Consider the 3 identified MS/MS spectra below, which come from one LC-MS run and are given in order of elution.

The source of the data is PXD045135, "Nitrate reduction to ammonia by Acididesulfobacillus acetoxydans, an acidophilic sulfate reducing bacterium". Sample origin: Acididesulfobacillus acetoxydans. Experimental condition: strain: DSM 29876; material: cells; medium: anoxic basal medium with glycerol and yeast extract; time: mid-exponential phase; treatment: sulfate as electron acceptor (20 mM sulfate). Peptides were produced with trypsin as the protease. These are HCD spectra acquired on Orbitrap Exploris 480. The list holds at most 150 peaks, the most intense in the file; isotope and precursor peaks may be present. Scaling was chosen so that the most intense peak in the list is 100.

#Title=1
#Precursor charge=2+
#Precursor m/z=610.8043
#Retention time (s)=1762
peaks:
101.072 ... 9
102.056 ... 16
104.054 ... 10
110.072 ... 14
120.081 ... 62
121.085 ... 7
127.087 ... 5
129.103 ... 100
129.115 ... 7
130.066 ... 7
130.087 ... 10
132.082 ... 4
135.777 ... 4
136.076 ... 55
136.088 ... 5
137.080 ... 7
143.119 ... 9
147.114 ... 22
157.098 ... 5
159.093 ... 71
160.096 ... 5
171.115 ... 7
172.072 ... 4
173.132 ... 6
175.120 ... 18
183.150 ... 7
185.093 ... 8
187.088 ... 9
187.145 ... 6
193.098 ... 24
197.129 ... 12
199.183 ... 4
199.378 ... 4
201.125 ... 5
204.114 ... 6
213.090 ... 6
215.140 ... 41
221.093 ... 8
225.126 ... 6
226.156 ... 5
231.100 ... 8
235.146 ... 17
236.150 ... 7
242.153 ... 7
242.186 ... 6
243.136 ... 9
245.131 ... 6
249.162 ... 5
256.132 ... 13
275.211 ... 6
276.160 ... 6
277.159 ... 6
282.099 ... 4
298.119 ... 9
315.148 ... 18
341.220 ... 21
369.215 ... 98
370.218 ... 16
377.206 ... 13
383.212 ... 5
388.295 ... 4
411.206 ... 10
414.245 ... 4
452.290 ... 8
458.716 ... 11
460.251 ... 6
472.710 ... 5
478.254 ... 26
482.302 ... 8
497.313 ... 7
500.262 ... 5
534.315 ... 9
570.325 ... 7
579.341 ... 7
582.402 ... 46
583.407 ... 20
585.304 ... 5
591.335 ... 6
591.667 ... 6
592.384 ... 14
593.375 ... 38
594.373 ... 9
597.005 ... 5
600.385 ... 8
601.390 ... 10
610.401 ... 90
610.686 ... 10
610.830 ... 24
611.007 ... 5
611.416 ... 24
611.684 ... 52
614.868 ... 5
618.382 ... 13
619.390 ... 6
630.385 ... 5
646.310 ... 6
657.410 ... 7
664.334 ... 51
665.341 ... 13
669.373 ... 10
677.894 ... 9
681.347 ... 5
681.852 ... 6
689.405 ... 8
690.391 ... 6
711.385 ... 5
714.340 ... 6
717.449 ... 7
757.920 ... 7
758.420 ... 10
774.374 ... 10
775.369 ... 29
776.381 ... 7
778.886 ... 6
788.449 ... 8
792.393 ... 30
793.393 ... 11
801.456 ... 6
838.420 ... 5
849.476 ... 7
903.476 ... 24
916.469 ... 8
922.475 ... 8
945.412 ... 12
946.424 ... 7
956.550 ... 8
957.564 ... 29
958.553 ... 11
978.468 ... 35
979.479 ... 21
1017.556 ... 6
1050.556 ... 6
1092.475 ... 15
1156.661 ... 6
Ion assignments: 147.114 is y1+ +K, 276.160 is y2+ +E, 377.206 is y3+ +T, 478.254 is y4+ +T, 664.334 is y5+ +W, 792.393 is y6+ +Q, 978.468 is y7+ +W, 243.136 is b2+ +EL, 129.103 is y1-H2O+, 130.087 is y1-NH3+, 775.369 is y6-NH3+, 225.126 is b2-H2O+, 411.206 is b3-H2O+, 102.056 is a1+, 215.140 is a2+, 101.072 is Q immonium, 159.093 is W immonium, 160.096 is W immonium isotope, 665.341 is y5+ isotope, 793.393 is y6+ isotope, 979.479 is y7+ isotope
Plausible peptides:
* ELWQWTTEK (0.99)
Elemental formula: C57H81N13O17
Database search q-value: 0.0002
Residues whose order the peaks leave open: E1-L2

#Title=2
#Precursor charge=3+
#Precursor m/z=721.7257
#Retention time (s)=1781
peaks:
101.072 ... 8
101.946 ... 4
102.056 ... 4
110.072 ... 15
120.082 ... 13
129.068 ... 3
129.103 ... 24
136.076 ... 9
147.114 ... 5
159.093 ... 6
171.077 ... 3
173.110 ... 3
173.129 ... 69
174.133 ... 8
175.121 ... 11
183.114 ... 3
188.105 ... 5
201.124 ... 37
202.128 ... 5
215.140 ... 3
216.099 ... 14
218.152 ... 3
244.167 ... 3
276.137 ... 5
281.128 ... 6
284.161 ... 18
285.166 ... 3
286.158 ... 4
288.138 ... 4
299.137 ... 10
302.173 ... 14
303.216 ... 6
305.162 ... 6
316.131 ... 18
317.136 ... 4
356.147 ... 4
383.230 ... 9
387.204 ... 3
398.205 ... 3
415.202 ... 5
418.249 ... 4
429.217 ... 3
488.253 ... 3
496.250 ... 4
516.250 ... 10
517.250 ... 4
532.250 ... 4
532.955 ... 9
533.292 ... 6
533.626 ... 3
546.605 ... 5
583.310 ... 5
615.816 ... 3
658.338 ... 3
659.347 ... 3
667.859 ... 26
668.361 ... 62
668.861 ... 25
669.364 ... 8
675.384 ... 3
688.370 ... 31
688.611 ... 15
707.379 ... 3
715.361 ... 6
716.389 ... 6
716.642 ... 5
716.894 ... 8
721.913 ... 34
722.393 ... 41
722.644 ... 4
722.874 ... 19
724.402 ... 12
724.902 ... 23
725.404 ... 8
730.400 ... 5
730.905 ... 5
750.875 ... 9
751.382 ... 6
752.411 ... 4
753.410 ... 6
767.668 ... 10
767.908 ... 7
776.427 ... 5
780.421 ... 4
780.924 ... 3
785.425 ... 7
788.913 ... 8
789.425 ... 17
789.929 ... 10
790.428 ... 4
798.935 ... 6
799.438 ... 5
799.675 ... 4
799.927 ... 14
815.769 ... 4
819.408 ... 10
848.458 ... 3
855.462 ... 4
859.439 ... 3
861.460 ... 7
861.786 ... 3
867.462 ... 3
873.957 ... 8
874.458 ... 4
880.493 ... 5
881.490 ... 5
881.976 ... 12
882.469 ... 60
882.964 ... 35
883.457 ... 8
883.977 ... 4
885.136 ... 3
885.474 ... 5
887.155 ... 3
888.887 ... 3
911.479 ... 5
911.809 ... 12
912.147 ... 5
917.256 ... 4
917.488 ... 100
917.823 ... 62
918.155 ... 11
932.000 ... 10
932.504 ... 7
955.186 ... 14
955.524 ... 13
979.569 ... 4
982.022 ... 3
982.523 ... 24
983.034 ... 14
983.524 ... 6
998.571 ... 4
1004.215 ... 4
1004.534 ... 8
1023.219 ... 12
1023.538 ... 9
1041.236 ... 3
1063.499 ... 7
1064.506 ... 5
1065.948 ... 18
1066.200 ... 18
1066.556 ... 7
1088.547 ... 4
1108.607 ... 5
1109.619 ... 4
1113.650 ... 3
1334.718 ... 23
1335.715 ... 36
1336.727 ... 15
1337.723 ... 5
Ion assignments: 175.121 is y1+ +R, 496.250 is y4+ +YAS, 752.411 is y6+ +QK, 880.493 is y7+ +K, 979.569 is y8+ +V, 1108.607 is y9+ +E, 1334.718 is y11+ +PE, 667.859 is y11++, 724.402 is y12++ +I, 788.913 is y13++ +E, 881.976 is y14++ +W, 982.022 is y16++ +TV, 201.124 is b2+ +TV, 302.173 is b3+ +T, 780.421 is y13-NH3++, 183.114 is b2-H2O+, 284.161 is b3-H2O+, 383.230 is b4-H2O+, 173.129 is a2+, 356.147 is int. PEE, 387.204 is int. TVW, 415.202 is int. VWE, 429.217 is int. WEI, 516.250 is int. TVWE, 583.310 is int. PEEVK, 101.072 is Q immonium, 102.056 is E immonium, 136.076 is Y immonium, 159.093 is W immonium, 174.133 is a2+ isotope, 202.128 is b2+ isotope, 285.166 is b3-H2O+ isotope, 517.250 is int. TVWE isotope, 780.924 is y13-NH3++ isotope, 881.490 is y7+ isotope, 1109.619 is y9+ isotope, 1335.715 is y11+ isotope, 1336.727 is y11+ 2nd isotope, 1337.723 is y11+ 3rd isotope
Plausible peptides:
* TVTVWEIPEEVKQKYASR (0.99)
Elemental formula: C98H155N25O30
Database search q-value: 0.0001
Residues whose order the peaks leave open: T1-V2, P8-E9, Q13-K14, Y15-S17

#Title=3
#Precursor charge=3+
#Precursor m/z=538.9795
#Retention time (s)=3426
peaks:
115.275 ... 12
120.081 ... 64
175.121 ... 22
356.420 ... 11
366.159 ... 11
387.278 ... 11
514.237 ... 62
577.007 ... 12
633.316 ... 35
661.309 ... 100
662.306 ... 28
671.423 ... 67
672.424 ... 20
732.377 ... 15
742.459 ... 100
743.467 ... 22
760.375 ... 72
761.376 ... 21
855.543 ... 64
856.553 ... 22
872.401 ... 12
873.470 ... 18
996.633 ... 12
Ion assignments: 175.121 is y1+ +R, 387.278 is y3+ +IV, 671.423 is y6+ +GNI, 742.459 is y7+ +A, 855.543 is y8+ +L, 514.237 is b5+, 661.309 is b6+ +F, 760.375 is b7+ +V, 873.470 is b8+ +L, 633.316 is a6+, 732.377 is a7+, 120.081 is F immonium, 662.306 is b6+ isotope, 672.424 is y6+ isotope, 743.467 is y7+ isotope, 761.376 is b7+ isotope, 856.553 is y8+ isotope
Plausible peptides:
* RGDGQFVLAGNIIVR (0.99)
Elemental formula: C71H119N23O20
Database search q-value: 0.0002
Residues whose order the peaks leave open: R1-Q5, G10-I12, I13-V14